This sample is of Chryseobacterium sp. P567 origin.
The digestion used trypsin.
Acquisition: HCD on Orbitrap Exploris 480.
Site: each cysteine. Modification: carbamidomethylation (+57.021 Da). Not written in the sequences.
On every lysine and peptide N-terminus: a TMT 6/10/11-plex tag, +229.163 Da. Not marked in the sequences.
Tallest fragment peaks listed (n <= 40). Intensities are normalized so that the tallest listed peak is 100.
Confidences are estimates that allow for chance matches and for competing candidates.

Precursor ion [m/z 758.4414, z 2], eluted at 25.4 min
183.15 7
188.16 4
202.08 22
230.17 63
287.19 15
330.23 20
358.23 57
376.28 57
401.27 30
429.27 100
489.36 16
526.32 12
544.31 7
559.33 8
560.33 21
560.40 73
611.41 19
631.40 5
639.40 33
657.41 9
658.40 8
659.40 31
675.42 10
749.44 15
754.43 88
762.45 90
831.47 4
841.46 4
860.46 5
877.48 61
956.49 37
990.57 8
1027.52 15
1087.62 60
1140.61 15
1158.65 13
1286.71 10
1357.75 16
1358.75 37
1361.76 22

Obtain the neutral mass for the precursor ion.
A neutral mass of 1514.868 Da follows from (m/z − 1.00728) × 2.

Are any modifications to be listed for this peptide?
Yes. Modification list: deamidation on N6.

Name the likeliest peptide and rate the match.
GAAPIN(+0.98)SDAIK
Chance of being right: 0.99
Competing matches: n/a

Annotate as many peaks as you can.
376.28 y1; 489.36 y2; 560.40 y3; 675.42 y4; 762.45 y5; 877.48 y6; 990.57 y7; 1087.62 y8; 544.31 y8^2; 1158.65 y9; 287.19 b1; 358.23 b2; 429.27 b3; 526.32 b4; 639.40 b5; 754.43 b6; 841.46 b7; 956.49 b8; 1027.52 b9; 1140.61 b10; 657.41 y4-H2O; 658.40 y4-NH3; 860.46 y6-NH3; 330.23 a2; 401.27 a3; 611.41 a5; 749.44 parent-H2O^2; 230.17 intact tag

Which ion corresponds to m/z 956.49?
Ion b8 is the peak at m/z 956.49: the first 8 residues (GAAPINSD), charge 1+.